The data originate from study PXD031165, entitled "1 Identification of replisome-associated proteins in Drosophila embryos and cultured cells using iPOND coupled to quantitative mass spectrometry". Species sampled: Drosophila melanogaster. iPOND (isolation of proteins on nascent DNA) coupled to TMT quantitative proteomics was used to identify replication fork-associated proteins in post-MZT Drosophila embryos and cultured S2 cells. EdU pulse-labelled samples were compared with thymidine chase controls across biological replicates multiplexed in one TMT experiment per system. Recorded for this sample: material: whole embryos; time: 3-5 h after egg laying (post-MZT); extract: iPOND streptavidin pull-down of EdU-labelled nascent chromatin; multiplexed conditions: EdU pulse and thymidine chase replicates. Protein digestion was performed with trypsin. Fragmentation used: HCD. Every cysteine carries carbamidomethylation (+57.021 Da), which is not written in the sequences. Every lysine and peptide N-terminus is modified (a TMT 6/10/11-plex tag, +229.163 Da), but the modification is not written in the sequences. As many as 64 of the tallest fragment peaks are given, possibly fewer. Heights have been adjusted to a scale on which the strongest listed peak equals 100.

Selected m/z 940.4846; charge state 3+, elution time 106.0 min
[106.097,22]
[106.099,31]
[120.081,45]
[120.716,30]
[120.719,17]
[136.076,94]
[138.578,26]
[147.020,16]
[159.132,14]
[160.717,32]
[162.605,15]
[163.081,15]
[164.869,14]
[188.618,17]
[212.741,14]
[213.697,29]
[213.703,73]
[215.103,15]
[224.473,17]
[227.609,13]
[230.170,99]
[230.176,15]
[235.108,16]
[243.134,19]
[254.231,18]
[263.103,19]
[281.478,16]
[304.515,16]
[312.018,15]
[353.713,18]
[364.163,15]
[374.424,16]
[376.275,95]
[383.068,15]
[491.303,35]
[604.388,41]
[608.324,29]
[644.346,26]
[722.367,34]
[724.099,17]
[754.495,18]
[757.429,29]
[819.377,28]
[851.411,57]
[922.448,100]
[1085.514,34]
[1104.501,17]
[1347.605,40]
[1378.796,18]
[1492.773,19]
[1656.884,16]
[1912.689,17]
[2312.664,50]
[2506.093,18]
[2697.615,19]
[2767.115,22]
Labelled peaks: 922.448 b6 | 230.170 whole tag | 376.275 y1 | 136.076 imm. Y | 851.411 b5 | 120.081 imm. F | 604.388 y3 | 1347.605 b9 | 491.303 y2 | 1085.514 b7 | 722.367 b4 | 608.324 b3
Suggested sequence: YTNNEAYFDVIEEVDAIIDK - highly likely
Mods: only the fixed ones; Chemical formula: C122[13C]8H197N25[15N]2O42; Error: +0.0 ppm; Share of listed intensity explained: 43%; Protein: Carmine, isoform A (cm, O76928); Measured neutral mass: 2818.432 Da; Residues the ladder does not order: Y1-N3, F8-D9, V10-I17